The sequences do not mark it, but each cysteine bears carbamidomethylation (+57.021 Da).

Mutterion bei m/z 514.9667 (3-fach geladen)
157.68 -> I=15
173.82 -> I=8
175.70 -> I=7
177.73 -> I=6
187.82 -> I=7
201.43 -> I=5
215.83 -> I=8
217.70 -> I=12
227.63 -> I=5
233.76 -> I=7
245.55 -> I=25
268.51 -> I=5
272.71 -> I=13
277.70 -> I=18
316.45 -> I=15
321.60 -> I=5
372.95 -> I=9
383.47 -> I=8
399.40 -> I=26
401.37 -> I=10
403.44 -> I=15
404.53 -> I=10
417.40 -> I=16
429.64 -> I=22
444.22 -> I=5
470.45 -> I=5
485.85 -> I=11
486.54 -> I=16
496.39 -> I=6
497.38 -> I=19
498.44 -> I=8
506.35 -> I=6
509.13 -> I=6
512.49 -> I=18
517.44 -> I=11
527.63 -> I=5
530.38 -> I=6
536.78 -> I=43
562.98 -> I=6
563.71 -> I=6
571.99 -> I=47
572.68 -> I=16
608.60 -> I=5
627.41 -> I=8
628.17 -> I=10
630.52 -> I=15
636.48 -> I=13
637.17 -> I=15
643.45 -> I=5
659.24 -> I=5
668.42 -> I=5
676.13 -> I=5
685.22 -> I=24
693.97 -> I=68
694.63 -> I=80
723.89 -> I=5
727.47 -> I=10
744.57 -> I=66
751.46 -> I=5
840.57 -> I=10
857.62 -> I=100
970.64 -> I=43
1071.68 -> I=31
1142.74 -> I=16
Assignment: GVDEATIINLLTKR (0.99)
Chemical formula: C67H119N19O22 | Error: +0.4 ppm | Intensity explained: 53% | Backbone bonds with an ion: 9 of 13 | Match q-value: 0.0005 | Protein: Annexin (ANXA1, A0ABM5FSE0) | Location: 54-67 | Taxon: Pogona vitticeps | Order not fixed by the main ion series: G1-V2, L11-R14
Annotated peaks: y7 857.62; y12 2+ 693.97; y6 744.57; y10 2+ 571.99; y8 970.64; y9 2+ 536.78; y9 1071.68; b13 2+ or y12-H2O 2+ 685.22; y7 2+ 429.64; y10 1142.74; y5 630.52; y11 2+ 636.48; y8 2+ 485.85; y4 517.44; y6-NH3 727.47; y7-NH3 840.57; y6 2+ 372.95; y11-H2O 2+ 627.41; p-H2O 3+ 509.13; y10-H2O 2+ 562.98; b7-H2O 668.42; a5 444.22

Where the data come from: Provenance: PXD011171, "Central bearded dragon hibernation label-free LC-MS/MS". Biological source: Pogona vitticeps. The peptides come from proteins digested with trypsin. The peptides were measured on Orbitrap Fusion Lumos. The fragment scans are low resolution (about ±0.5 m/z).